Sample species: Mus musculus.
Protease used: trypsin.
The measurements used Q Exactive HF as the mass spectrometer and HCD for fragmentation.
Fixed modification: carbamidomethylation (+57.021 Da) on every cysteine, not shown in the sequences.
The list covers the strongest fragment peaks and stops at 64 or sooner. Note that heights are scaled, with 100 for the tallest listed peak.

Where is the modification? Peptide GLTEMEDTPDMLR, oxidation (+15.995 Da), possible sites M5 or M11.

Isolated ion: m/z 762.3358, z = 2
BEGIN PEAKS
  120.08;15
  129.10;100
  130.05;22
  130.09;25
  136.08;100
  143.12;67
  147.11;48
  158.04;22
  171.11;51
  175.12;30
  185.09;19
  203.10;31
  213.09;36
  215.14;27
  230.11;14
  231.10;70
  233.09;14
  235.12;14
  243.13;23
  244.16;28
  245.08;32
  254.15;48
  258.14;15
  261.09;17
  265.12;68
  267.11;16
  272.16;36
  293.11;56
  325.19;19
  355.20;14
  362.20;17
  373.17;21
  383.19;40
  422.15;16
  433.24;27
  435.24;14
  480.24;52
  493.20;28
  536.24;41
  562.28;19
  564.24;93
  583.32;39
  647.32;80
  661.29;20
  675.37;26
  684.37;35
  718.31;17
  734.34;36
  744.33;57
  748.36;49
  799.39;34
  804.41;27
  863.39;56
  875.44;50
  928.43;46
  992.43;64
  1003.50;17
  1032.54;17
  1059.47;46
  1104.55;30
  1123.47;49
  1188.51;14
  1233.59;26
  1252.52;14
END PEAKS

A fit to y5 at 647.32, y7 at 863.39 and y8 at 992.43 is obtained with M11 and not with M5. With the modification at M11, the peptide reads GLTEMEDTPDM[+15.9949]LR.

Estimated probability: 0.99
Annotation:
  143.12 a2
  171.11 b2
  175.12 y1
  244.16 a3
  254.15 b3-H2O
  272.16 b3
  383.19 b4-H2O
  435.24 y3
  583.32 y5-CH4SO
  647.32 y5
  684.37 y6-CH4SO
  748.36 y6
  799.39 y7-CH4SO
  863.39 y7
  928.43 y8-CH4SO
  992.43 y8
  1059.47 y9-CH4SO
  1123.47 y9
  1188.51 y10-CH4SO
  1252.52 y10